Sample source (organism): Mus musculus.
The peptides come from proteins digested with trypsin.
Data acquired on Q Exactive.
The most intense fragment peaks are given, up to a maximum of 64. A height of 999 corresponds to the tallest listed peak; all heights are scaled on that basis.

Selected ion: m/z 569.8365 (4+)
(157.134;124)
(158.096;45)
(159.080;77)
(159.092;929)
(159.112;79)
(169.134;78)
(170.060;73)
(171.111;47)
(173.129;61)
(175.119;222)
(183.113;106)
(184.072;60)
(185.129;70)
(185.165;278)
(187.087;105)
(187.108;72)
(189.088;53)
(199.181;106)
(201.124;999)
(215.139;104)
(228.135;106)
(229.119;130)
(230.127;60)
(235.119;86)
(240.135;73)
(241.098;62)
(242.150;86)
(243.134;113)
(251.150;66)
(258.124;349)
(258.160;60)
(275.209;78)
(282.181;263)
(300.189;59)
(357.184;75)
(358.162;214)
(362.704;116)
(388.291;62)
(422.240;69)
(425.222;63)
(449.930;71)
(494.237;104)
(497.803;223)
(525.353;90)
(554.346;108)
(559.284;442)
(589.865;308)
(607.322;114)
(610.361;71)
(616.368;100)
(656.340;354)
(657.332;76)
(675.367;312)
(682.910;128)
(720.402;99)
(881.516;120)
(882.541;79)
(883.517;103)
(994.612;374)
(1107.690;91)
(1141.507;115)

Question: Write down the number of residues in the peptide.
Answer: 20 amino acid residues.

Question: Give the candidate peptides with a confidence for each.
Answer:
1. LSVIQNSAVWAILNEIHIKK	99%

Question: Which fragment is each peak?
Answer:
ion	m/z
AI-28 internal	157.134
imm. W	159.092
SV-28 internal	159.112
AV internal	171.111
a2	173.129
b2-18	183.113
AI internal	185.129
SV internal	187.108
b2	201.124
EI-28 internal	215.139
LN internal	228.135
WA-28 internal	230.127
IQ internal	242.150
EI internal	243.134
IH internal	251.150
WA internal	258.124
y2	275.209
b3-18	282.181
b3	300.189
y3	388.291
NEIH internal	494.237
y8(2+)	497.803
y4	525.353
y9(2+)	554.346
y10(2+)	589.865
y11(2+)	682.910
y7	881.516
y8	994.612
y9	1107.690

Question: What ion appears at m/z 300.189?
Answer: The peak at m/z 300.189 comes from b3, that is, the first 3 residues (LSV), charge 1+.

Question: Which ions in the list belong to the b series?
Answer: b2 and b3.